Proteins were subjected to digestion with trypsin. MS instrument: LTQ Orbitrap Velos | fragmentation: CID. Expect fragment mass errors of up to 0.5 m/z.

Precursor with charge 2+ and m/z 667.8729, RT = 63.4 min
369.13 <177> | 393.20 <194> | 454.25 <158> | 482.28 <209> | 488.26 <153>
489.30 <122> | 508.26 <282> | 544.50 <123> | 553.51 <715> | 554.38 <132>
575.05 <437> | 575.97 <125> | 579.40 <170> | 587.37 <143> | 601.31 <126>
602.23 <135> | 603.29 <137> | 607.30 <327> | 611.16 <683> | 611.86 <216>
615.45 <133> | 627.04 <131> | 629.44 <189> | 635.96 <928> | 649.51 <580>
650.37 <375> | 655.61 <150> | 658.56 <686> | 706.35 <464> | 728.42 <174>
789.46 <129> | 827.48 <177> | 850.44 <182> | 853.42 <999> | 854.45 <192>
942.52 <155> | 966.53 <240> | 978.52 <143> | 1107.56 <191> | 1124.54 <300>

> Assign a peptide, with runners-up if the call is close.
LPSALFVVDVM[Oxidation]K
P(correct): 99%
Close rivals: -

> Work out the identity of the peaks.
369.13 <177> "b4" | 393.20 <194> "y3" | 454.25 <158> "a5" | 482.28 <209> "b5" | 488.26 <153> "unassigned"
489.30 <122> "unassigned" | 508.26 <282> "y4" | 544.50 <123> "unassigned" | 553.51 <715> "unassigned" | 554.38 <132> "unassigned"
575.05 <437> "unassigned" | 575.97 <125> "unassigned" | 579.40 <170> "unassigned" | 587.37 <143> "unassigned" | 601.31 <126> "a6"
602.23 <135> "unassigned" | 603.29 <137> "unassigned" | 607.30 <327> "y5" | 611.16 <683> "unassigned" | 611.86 <216> "unassigned"
615.45 <133> "unassigned" | 627.04 <131> "unassigned" | 629.44 <189> "b6" | 635.96 <928> "unassigned" | 649.51 <580> "unassigned"
650.37 <375> "unassigned" | 655.61 <150> "unassigned" | 658.56 <686> "precursor-H2O(2+)" | 706.35 <464> "y6" | 728.42 <174> "b7"
789.46 <129> "unassigned" | 827.48 <177> "b8" | 850.44 <182> "unassigned" | 853.42 <999> "y7" | 854.45 <192> "y7 iso1"
942.52 <155> "b9" | 966.53 <240> "y8" | 978.52 <143> "unassigned" | 1107.56 <191> "y10-NH3" | 1124.54 <300> "y10"

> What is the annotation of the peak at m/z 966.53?
m/z 966.53 is due to y8, that is, the last 8 residues (LFVVDVMK), charge 1+.

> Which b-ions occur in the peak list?
b4, b5, b6, b7, b8 and b9.

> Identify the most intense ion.
That peak, m/z 853.42, is y7: the last 7 residues (FVVDVMK), charge 1+.